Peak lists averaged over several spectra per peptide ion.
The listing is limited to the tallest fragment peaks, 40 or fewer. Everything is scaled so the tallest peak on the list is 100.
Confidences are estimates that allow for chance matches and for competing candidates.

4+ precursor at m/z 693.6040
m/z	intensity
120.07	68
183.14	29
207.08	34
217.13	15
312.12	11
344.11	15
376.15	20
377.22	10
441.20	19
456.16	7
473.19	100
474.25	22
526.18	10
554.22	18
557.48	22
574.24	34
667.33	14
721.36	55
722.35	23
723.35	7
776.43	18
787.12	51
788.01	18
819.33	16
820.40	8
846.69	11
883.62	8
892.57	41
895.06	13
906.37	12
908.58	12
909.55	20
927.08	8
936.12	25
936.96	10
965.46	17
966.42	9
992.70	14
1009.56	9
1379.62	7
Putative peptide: FSPLTELLSPGLHHYNPFFTPSGGR (prob. 90%)
PTMs: none
Theoretical neutral mass: 2770.3867 Da
Intensity explained: 63%
Order not fixed by the main ion series: F1-L4, T5-L7, P10-H13, H14-N16, P17-F18, S22-R25
Annotated peaks: 473.19 (y5+); 120.07 (immonium F); 721.36 (y7+); 892.57 (y16++); 574.24 (y6+); 207.08 (a2+); 936.12 (y17++); 722.35 (y7+ M+1); 474.25 (y5+ M+1); 376.15 (y4+); 776.43 (y21+++); 965.46 (y9+); 217.13 (b2-H2O+); 992.70 (y18++); 895.06 (b16-H2O++); 846.69 (y23+++ or b15++); 966.42 (y9+ M+1); 927.08 (y17-H2O++); 456.16 (y5-NH3+); 1379.62 (y12+)

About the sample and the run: The sample was obtained from Zea mays. Method used for fragmentation: HCD. Expect fragment mass errors of up to 0.5 m/z.